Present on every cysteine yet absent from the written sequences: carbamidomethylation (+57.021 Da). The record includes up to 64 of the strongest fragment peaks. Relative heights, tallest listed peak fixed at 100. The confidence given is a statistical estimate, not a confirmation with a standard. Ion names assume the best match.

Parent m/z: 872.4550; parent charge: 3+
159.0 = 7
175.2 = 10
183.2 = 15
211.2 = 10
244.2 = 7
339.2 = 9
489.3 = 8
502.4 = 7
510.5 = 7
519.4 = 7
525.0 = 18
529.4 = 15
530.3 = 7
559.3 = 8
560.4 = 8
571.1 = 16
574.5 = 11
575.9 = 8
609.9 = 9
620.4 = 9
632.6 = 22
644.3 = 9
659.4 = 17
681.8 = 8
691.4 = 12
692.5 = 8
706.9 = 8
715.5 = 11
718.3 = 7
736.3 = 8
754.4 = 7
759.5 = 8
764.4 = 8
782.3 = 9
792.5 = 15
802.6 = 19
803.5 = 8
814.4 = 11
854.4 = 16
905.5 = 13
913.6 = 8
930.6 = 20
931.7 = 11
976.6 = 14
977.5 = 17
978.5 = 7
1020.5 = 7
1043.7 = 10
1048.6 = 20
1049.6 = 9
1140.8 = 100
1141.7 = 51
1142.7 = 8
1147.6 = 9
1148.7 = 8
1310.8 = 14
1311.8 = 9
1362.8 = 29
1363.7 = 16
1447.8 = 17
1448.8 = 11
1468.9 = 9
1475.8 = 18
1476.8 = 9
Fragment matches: y1 +R at 175.2 | y5 at 529.4 | y7 +AD at 715.5 | y8 +S at 802.6 | y9 +Q at 930.6 | y10 +I at 1043.7 | y11 +P at 1140.8 | y11^2 at 571.1 | y13 +GL at 1310.8 | y14^2 +A at 691.4 | y15 +S at 1468.9 | b7 at 814.4 | b8 +Y at 977.5 | b8^2 at 489.3 | b9 +A at 1048.6 | b9^2 at 525.0 | b10 +V at 1147.6 | b10^2 at 574.5 | b13 +SAG at 1362.8 | b13^2 at 681.8 | b14 +L at 1475.8 | y9-NH3 at 913.6 | a9 at 1020.5 | y6 or b12-H2O^2 at 644.3 | y8 isotope at 803.5 | y9 isotope at 931.7 | b8 isotope at 978.5 | b9 isotope at 1049.6 | y11 isotope at 1141.7 | b10 isotope at 1148.7 | y13 isotope at 1311.8 | b13 isotope at 1363.7 | b14 isotope at 1476.8
Proposed sequence: GLRDDEQYAVSAGLPIQSADVALAR - 0.99
PTMs: none
Elemental formula: C112H183N33O39
Calculated mass: 2614.3351 Da
Error: +3.1 ppm
Intensity explained: 63%
Backbone bonds with an ion: 14 of 24
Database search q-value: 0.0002
Protein's organism: Trypanosoma brucei
Neutral mass: 2614.343 Da
Residues whose order the peaks leave open: G1-Q7, A19-D20, V21-A24

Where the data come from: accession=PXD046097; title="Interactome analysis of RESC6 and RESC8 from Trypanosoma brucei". The sample was taken from Trypanosoma brucei. Sample conditions: strain: procyclic form 29-13; material: mitochondrial extract; extract: streptavidin pulldown of biotinylated proteins; genotype: RESC8-TurboID, RESC14 RNAi. Protein digestion was performed with trypsin. Setup: Orbitrap Fusion Lumos, HCD. Low-resolution MS/MS; allow 0.5 m/z on fragment masses.